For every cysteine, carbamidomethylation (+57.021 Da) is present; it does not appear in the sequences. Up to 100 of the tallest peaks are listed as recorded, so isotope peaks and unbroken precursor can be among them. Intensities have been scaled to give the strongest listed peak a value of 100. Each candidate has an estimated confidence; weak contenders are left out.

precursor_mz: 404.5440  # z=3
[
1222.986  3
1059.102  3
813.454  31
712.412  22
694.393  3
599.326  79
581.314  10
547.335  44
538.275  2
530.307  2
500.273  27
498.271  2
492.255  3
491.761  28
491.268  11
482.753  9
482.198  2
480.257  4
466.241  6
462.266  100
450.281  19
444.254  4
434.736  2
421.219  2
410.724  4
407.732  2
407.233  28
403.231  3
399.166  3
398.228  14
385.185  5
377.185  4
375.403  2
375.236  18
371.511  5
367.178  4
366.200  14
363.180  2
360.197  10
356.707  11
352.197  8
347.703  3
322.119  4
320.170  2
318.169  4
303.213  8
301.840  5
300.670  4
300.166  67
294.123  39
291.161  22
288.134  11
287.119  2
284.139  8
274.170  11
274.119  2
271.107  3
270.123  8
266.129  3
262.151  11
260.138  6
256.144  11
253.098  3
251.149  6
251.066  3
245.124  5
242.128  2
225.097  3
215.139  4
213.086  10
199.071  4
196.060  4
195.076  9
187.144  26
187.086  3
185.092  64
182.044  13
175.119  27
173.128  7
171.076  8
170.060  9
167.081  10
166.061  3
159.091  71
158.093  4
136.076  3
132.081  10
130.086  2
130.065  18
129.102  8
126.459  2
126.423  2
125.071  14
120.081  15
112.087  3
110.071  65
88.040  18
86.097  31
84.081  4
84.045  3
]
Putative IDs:
- DPWTIHSLSR, secure
Calculated mass: 1210.6095 Da
Bonds covered: 9 of 9
Organism: Sordaria macrospora
Measured neutral mass: 1210.610 Da
Peptide ends: one end was not made by the enzyme
Order taken from the database: none
Fragment matches:
- y1 +R, 175.119
- y2 +S, 262.151
- y3 +L, 375.236
- y4 +S, 462.266
- y5 +H, 599.326
- y5 2+, 300.166
- y6 +I, 712.412
- y6 2+, 356.707
- y7 +T, 813.454
- y7 2+, 407.233
- y8 2+ +W, 500.273
- y9 3+ +P, 366.200
- b2 +DP, 213.086
- b3 +W, 399.166
- y1-NH3, 158.093
- y2-NH3, 245.124
- y4-H2O, 444.254
- y5-H2O, 581.314
- y5-H2O 2+, 291.161
- y6-H2O, 694.393
- y6-H2O 2+, 347.703
- y7-H2O 2+, 398.228
- y8-H2O 2+, 491.268
- y8-NH3 2+, 491.761
- b2-H2O, 195.076
- b4-H2O, 482.198
- a1, 88.040
- a2, 185.092
- int(TI-CO), 187.144
- int(TI), 215.139
- int(HS), 225.097
- int(IH), 251.149
- int(PW-CO), 256.144
- int(WT-CO), 260.138
- int(WT-H2O), 270.123
- int(PW), 284.139
- int(WT), 288.134
- int(TIH), 352.197
- int(PWT-H2O), 367.178
- int(PWT), 385.185
- int(PWTI), 498.271
- int(WTIH), 538.275
- imm. L/I, 86.097
- imm. H, 110.071
- imm. R-NH3, 112.087
- imm. W, 159.091
- y5 2+ iso1, 300.670
- y7 2+ iso1, 407.732

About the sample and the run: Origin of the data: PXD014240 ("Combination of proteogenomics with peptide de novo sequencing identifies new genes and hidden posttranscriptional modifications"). The sample was obtained from Sordaria macrospora. Recorded for this sample: strain: R19027 (wild type); genotype: wild type; genome: PRJNA391581; material: mycelium; time: 7 days; medium: BMM liquid medium; method: trypsin digestion, pH 8. Digestion was done with trypsin.